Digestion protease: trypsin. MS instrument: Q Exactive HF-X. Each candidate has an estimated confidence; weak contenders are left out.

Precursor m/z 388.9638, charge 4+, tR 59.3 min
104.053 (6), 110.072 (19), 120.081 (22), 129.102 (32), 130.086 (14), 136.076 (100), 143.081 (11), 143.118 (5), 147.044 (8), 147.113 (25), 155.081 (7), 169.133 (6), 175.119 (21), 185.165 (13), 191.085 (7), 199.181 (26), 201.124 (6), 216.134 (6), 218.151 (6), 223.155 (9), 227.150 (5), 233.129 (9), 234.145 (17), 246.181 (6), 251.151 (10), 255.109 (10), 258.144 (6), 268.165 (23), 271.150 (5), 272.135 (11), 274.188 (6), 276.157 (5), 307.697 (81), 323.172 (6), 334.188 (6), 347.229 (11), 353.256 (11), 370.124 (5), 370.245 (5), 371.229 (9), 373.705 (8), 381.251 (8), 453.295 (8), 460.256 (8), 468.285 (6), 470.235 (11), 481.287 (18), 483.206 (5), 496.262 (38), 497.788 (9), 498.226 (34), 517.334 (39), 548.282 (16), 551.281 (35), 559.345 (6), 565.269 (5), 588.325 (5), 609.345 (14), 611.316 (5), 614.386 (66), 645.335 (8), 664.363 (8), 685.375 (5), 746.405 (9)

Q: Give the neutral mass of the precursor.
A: 1551.826 Da, found by subtracting 1.00728 from the m/z and multiplying the difference by 4.

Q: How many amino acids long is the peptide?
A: It contains 13 residues.

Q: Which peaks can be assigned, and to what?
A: 175.119 -> y1 +R | 496.262 -> y4 +PSH | 609.345 -> y5 +L | 746.405 -> y6 +H | 373.705 -> y6^2 | 272.135 -> b2 +DR | 498.226 -> b4 +PE | 611.316 -> b5 +L | 255.109 -> b2-NH3 | 470.235 -> a4 | 110.072 -> immonium H

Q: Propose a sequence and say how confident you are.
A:
1. DRPELPVHLPSHR, secure, 99%

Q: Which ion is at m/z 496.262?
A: mz=496.262; ion=y4; description=the last 4 residues (PSHR), charge 1+